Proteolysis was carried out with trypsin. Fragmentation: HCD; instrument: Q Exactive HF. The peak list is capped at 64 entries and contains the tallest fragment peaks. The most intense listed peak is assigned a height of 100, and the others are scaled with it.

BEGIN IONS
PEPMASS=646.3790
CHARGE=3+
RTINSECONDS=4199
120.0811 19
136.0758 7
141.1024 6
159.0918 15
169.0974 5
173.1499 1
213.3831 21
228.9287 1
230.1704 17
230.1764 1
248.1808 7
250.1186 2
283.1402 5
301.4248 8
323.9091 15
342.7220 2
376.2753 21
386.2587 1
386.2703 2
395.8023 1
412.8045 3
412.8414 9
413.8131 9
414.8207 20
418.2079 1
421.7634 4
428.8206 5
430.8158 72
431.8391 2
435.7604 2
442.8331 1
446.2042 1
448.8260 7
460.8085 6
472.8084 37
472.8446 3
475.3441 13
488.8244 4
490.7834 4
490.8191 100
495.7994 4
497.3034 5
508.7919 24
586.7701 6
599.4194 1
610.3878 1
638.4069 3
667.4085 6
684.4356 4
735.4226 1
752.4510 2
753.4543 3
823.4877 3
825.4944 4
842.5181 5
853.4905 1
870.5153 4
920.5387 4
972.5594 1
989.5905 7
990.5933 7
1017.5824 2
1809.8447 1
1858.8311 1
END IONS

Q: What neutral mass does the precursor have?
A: 1936.115 Da, found by subtracting 1.00728 from the m/z and multiplying the difference by 3.

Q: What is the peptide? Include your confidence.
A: [TMT6plex]-RQIGWFPANYVK[TMT6plex]
Posterior probability: 99%

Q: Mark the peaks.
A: 376.2753 y1, 120.0811 Imm-F, 230.1704 cleaved tag, 159.0918 Imm-W, 475.3441 y2, 136.0758 Imm-Y, 990.5933 a6 isotope, 989.5905 a6, 667.4085 b4-NH3, 283.1402 int. PAN, 497.3034 b2-NH3, 842.5181 a5, 870.5153 b5, 684.4356 b4, 920.5387 y6, 823.4877 y5, 638.4069 y3, 386.2703 b1, 752.4510 y4, 435.7604 b5 2+, 1017.5824 b6, 342.7220 b4 2+, 735.4226 y4-NH3, 610.3878 b3-NH3, 446.2042 int. PANY, 599.4194 a3, 853.4905 b5-NH3

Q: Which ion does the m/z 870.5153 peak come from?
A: m/z 870.5153: b5, the first 5 residues (RQIGW), charge 1+.